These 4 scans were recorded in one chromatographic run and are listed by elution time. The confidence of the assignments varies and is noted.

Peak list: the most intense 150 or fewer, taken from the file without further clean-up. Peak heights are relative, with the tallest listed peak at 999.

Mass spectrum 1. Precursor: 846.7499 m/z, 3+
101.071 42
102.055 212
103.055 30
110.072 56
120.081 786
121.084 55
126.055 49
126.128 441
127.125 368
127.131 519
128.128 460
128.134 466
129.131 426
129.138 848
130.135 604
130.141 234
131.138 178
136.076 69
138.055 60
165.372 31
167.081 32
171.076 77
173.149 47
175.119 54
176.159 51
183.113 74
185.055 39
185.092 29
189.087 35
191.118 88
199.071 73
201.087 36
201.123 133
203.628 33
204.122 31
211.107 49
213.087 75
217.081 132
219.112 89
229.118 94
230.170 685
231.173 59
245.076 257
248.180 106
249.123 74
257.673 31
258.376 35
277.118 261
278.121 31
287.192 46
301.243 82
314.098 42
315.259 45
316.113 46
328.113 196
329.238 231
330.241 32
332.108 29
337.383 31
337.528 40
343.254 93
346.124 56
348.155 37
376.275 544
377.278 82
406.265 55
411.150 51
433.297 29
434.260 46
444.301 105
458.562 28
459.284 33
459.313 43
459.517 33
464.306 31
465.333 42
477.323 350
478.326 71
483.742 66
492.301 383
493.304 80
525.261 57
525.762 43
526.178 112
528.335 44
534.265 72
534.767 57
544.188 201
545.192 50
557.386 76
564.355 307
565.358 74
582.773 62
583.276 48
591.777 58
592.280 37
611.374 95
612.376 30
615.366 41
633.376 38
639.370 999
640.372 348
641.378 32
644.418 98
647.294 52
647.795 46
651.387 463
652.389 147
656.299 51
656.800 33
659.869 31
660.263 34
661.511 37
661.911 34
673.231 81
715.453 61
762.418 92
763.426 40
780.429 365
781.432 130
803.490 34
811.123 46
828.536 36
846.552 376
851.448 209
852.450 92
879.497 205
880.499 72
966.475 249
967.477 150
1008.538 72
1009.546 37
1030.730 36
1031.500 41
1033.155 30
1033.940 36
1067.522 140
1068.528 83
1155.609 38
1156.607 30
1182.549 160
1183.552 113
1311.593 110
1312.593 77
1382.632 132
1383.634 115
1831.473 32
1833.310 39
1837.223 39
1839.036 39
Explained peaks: {"376.275": "y1", "477.323": "y2", "564.355": "y3", "651.387": "y4", "780.429": "y5", "879.497": "y6", "1008.538": "y7", "1155.609": "y8", "329.238": "b1", "492.301": "b2", "639.370": "b3", "851.448": "b5", "966.475": "b6", "1067.522": "b7", "1182.549": "b8", "1311.593": "b9", "1382.632": "b10", "459.313": "y2-18", "633.376": "y4-18", "762.418": "y5-18", "301.243": "a1", "464.306": "a2", "611.374": "a3", "171.076": "internal ST-18", "185.092": "internal PD-28", "189.087": "internal ST", "191.118": "internal AF-28", "199.071": "internal DT-18", "201.087": "internal EA", "201.123": "internal EV-28", "211.107": "internal EV-18", "213.087": "internal PD", "217.081": "internal DT", "219.112": "internal AF", "229.118": "internal EV", "245.076": "internal DE", "249.123": "internal FE-28", "277.118": "internal FE", "314.098": "internal DDT-18", "316.113": "internal DEA", "328.113": "internal PDD", "332.108": "internal DDT", "346.124": "internal TDE", "348.155": "internal EAF", "544.188": "internal PDDTD", "673.231": "internal PDDTDE", "102.055": "immonium E", "120.081": "immonium F", "136.076": "immonium Y", "230.170": "cleaved tag", "126.128": "tag reporter", "127.125": "tag reporter", "127.131": "tag reporter", "128.128": "tag reporter", "128.134": "tag reporter", "129.131": "tag reporter", "129.138": "tag reporter", "130.135": "tag reporter", "130.141": "tag reporter", "131.138": "tag reporter", "121.084": "immonium F 13C", "231.173": "cleaved tag 13C", "278.121": "internal FE 13C", "330.241": "b1 13C", "377.278": "y1 13C", "478.326": "y2 13C", "493.304": "b2 13C", "545.192": "internal PDDTD 13C", "565.358": "y3 13C", "612.376": "a3 13C", "640.372": "b3 13C", "641.378": "b3 13C2", "652.389": "y4 13C", "763.426": "y5-18 13C", "781.432": "y5 13C", "852.450": "b5 13C", "880.499": "y6 13C", "967.477": "b6 13C", "1009.546": "y7 13C", "1068.528": "b7 13C", "1156.607": "y8 13C", "1183.552": "b8 13C", "1312.593": "b9 13C", "1383.634": "b10 13C"}
Proposed sequence: [+229.1629]-VYFPDDTDEAFEVESSTK[+229.1629] via the M+1 peak
Reliability: firm, 99%
Next best: nothing close
Cleavages seen: 16 of 17
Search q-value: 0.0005
Species: Mus musculus
Neutral mass: 2537.228 Da (M+1 peak)

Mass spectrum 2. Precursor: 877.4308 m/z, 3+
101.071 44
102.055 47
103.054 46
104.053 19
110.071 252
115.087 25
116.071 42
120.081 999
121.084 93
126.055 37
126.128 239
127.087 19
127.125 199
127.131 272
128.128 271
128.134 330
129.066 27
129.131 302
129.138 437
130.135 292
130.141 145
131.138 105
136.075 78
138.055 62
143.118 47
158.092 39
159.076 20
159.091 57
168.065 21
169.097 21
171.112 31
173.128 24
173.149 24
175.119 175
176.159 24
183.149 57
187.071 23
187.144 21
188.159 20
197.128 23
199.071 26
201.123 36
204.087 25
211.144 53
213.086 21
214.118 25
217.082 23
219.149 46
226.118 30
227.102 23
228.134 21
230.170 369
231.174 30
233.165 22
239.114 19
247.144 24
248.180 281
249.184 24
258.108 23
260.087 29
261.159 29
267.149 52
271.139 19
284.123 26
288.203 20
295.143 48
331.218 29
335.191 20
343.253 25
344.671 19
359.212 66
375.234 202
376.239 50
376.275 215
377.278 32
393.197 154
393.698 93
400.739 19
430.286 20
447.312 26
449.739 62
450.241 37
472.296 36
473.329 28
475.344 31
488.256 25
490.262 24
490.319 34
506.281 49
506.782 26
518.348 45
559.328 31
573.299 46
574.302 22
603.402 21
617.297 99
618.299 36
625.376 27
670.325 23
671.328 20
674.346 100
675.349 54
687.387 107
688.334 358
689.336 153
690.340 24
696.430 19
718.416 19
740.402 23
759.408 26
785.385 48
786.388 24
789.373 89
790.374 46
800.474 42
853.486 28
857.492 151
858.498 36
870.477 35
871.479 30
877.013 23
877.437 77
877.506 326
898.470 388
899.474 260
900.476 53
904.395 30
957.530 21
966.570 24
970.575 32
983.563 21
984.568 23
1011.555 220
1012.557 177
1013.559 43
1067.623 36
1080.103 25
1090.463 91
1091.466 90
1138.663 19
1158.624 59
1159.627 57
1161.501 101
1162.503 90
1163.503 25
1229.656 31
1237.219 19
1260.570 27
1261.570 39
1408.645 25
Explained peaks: {"175.119": "y1", "288.203": "y2", "375.234": "y3", "490.262": "y4", "359.212": "b1", "488.256": "b2", "617.297": "b3", "688.334": "b4", "785.385": "b5", "898.470": "b6", "1011.555": "b7", "1158.624": "b8", "158.092": "y1-17", "573.299": "y5-18", "674.346": "y6-64", "789.373": "y7-64", "904.395": "y8-64", "1090.463": "y10-64", "1161.501": "y11-64", "1260.570": "y12-64", "670.325": "b4-18", "331.218": "a1", "870.477": "a6", "983.563": "a7", "101.071": "internal AG-28", "129.066": "internal AG", "143.118": "internal VA-28", "159.076": "internal GE-28", "169.097": "internal AP", "171.112": "internal VA", "173.128": "internal SL-28", "183.149": "internal PL-28", "187.071": "internal GE", "199.071": "internal TD-18", "201.123": "internal SL", "211.144": "internal PL", "217.082": "internal TD", "219.149": "internal FV-28", "228.134": "internal VAG", "233.165": "internal LF-28", "247.144": "internal FV", "258.108": "internal AGE", "261.159": "internal LF", "267.149": "internal FF-28", "295.143": "internal FF", "102.055": "immonium E", "104.053": "immonium M", "120.081": "immonium F", "230.170": "cleaved tag", "126.128": "tag reporter", "127.125": "tag reporter", "127.131": "tag reporter", "128.128": "tag reporter", "128.134": "tag reporter", "129.131": "tag reporter", "129.138": "tag reporter", "130.135": "tag reporter", "130.141": "tag reporter", "131.138": "tag reporter", "121.084": "immonium F 13C", "231.174": "cleaved tag 13C", "376.239": "y3 13C", "574.302": "y5-18 13C", "618.299": "b3 13C", "671.328": "b4-18 13C", "675.349": "y6-64 13C", "689.336": "b4 13C", "690.340": "b4 13C2", "786.388": "b5 13C", "790.374": "y7-64 13C", "871.479": "a6 13C", "899.474": "b6 13C", "900.476": "b6 13C2", "984.568": "a7 13C", "1012.557": "b7 13C", "1013.559": "b7 13C2", "1091.466": "y10-64 13C", "1159.627": "b8 13C", "1162.503": "y11-64 13C", "1163.503": "y11-64 13C2", "1261.570": "y12-64 13C"}
Proposed sequence: [+229.1629]-EEEAPLLFFVAGEDDM[+15.9949]TDSLR via the M+1 peak
Reliability: good, 90%
Next best: nothing close
Cleavages seen: 12 of 20
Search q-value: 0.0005
Species: Mus musculus
Neutral mass: 2629.271 Da (M+1 peak)

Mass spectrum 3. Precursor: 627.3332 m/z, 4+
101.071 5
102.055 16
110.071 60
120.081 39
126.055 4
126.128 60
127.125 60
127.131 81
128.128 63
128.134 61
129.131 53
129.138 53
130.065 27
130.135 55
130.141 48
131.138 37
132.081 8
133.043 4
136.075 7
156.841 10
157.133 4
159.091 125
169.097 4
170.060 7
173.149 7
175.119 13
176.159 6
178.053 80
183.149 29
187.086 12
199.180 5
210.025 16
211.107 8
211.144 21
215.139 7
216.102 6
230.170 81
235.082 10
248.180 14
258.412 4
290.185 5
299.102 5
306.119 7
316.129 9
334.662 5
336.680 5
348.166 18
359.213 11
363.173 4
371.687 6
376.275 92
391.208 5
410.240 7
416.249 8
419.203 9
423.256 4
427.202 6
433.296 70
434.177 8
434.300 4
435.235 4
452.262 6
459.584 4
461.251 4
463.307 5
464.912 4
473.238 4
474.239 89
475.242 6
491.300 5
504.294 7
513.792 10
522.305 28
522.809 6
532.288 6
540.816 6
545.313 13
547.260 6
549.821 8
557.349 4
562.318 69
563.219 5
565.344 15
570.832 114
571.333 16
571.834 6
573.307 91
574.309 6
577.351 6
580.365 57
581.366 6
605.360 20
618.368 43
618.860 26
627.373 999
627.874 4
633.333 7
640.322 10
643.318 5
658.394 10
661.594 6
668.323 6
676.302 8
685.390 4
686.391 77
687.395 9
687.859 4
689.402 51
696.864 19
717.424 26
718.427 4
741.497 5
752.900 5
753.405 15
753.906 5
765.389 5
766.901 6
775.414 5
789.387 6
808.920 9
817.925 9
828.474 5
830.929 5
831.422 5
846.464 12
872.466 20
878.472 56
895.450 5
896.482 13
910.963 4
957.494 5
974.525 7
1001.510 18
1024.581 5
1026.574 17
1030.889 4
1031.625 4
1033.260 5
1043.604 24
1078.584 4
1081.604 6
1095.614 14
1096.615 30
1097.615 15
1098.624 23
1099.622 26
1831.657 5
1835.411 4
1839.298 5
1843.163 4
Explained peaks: {"376.275": "y1", "433.296": "y2", "580.365": "y3", "717.424": "y4", "846.464": "y5", "974.525": "y6", "640.322": "y9(2+)", "696.864": "y10(2+)", "464.912": "y10(3+)", "753.405": "y11(2+)", "817.925": "y12(2+)", "910.963": "y13(2+)", "359.213": "b1", "474.239": "b2", "573.307": "b3", "686.391": "b4", "872.466": "b5", "1001.510": "b6", "766.901": "b11(2+)", "830.929": "b12(2+)", "895.450": "b13(2+)", "957.494": "y6-17", "687.859": "y10-18(2+)", "808.920": "y12-18(2+)", "545.313": "a3", "658.394": "a4", "211.107": "internal LN[-17.0265]", "235.082": "internal N[-17.0265]H", "306.119": "internal N[-17.0265]HA", "316.129": "internal WE", "348.166": "internal LN[-17.0265]H", "419.203": "internal LN[-17.0265]HA", "434.177": "internal N[-17.0265]HAQ", "461.251": "internal LLN[-17.0265]H", "101.071": "immonium Q", "102.055": "immonium E", "110.071": "immonium H", "120.081": "immonium F", "159.091": "immonium W", "230.170": "cleaved tag", "126.128": "tag reporter", "127.125": "tag reporter", "127.131": "tag reporter", "128.128": "tag reporter", "128.134": "tag reporter", "129.131": "tag reporter", "129.138": "tag reporter", "130.135": "tag reporter", "130.141": "tag reporter", "131.138": "tag reporter", "434.300": "y2 13C", "475.242": "b2 13C", "574.309": "b3 13C", "581.366": "y3 13C", "687.395": "b4 13C", "718.427": "y4 13C", "753.906": "y11(2+) 13C"}
Proposed sequence: [+229.1629]-EDVIWELLN[-17.0265]HAQEHFGK[+229.1629]
Reliability: fair, 70%
Next best: nothing close
Neutral mass: 2505.304 Da

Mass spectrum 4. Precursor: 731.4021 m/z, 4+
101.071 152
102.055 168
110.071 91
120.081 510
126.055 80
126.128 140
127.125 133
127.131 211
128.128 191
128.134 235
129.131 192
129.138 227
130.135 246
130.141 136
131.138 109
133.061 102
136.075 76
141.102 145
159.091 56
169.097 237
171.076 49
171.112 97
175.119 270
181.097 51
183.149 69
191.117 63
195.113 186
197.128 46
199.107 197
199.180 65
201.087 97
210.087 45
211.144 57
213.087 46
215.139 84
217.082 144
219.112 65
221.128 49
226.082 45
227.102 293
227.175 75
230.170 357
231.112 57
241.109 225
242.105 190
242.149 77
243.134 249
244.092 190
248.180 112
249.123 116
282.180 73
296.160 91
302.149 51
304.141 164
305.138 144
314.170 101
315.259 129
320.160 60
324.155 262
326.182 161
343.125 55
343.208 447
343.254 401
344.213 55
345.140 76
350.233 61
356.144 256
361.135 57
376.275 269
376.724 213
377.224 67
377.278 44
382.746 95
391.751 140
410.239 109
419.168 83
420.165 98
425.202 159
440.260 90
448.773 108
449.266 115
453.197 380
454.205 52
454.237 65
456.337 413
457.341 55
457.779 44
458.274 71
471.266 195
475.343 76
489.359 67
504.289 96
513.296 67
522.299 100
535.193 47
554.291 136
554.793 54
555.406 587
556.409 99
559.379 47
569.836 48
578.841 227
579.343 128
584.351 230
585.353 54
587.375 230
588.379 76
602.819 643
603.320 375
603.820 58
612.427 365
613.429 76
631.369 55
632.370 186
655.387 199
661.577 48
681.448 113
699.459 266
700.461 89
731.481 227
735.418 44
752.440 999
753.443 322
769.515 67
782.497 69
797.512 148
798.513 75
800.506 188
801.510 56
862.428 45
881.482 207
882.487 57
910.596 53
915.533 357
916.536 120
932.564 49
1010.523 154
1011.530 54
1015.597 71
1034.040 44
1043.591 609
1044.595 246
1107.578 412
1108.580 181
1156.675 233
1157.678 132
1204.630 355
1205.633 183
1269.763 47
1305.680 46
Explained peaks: {"175.119": "y1", "343.208": "y3", "471.266": "y4", "584.351": "y5", "655.387": "y6", "752.440": "y7", "376.724": "y7(2+)", "881.482": "y8", "1010.523": "y9", "1107.578": "y10", "554.291": "y10(2+)", "1204.630": "y11", "602.819": "y11(2+)", "1305.680": "y12", "343.254": "b1", "456.337": "b2", "555.406": "b3", "612.427": "b4", "699.459": "b5", "800.506": "b6", "915.533": "b7", "1043.591": "b8", "1156.675": "b9", "1269.763": "b10", "326.182": "y3-17", "454.237": "y4-17", "735.418": "y7-17", "681.448": "b5-18", "782.497": "b6-18", "315.259": "a1", "1015.597": "a8", "141.102": "internal PA-28", "169.097": "internal PA", "171.112": "internal TP-28", "181.097": "internal TP-18", "191.117": "internal AF-28", "195.113": "internal PP", "199.107": "internal TP", "199.180": "internal LL-28", "201.087": "internal EA", "215.139": "internal LE-28", "217.082": "internal TD", "219.112": "internal AF", "221.128": "internal FT-28", "227.102": "internal PE", "227.175": "internal LL", "231.112": "internal FT-18", "242.149": "internal QL", "243.134": "internal LE", "244.092": "internal DQ", "249.123": "internal FT", "282.180": "internal PAL", "296.160": "internal TPP", "302.149": "internal AFT-18", "314.170": "internal LEA", "320.160": "internal AFT", "324.155": "internal PPE", "345.140": "internal TDQ", "356.144": "internal PEE", "361.135": "internal GSTD", "410.239": "internal PALQ", "425.202": "internal TPPE", "453.197": "internal PPEE", "101.071": "immonium Q", "102.055": "immonium E", "120.081": "immonium F", "230.170": "cleaved tag", "126.128": "tag reporter", "127.125": "tag reporter", "127.131": "tag reporter", "128.128": "tag reporter", "128.134": "tag reporter", "129.131": "tag reporter", "129.138": "tag reporter", "130.135": "tag reporter", "130.141": "tag reporter", "131.138": "tag reporter", "344.213": "y3 13C", "377.224": "y7(2+) 13C", "454.205": "internal PPEE 13C", "457.341": "b2 13C", "554.793": "y10(2+) 13C", "556.409": "b3 13C", "585.353": "y5 13C", "603.320": "y11(2+) 13C", "603.820": "y11(2+) 13C2", "613.429": "b4 13C", "700.461": "b5 13C", "753.443": "y7 13C", "801.510": "b6 13C", "882.487": "y8 13C", "916.536": "b7 13C", "1011.530": "y9 13C", "1044.595": "b8 13C", "1108.580": "y10 13C", "1157.678": "b9 13C", "1205.633": "y11 13C"}
Proposed sequence: [+229.1629]-LLVGSTDQLLEAFTPPEEPALQPAR via the M+1 peak
Reliability: firm, 99%
Next best: nothing close
Cleavages seen: 21 of 24
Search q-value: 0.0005
Species: Mus musculus
Neutral mass: 2921.579 Da (M+1 peak)

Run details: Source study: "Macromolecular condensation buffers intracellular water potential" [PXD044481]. The sample derives from Mus musculus. Experimental condition: material: primary lung fibroblasts; tmt channels: control, hypoosmotic, hyperosmotic, low temperature, high temperature (duplicates) mixed in one run. The protein sample was treated with trypsin for digestion. Note that the data were acquired on Q Exactive with HCD fragmentation.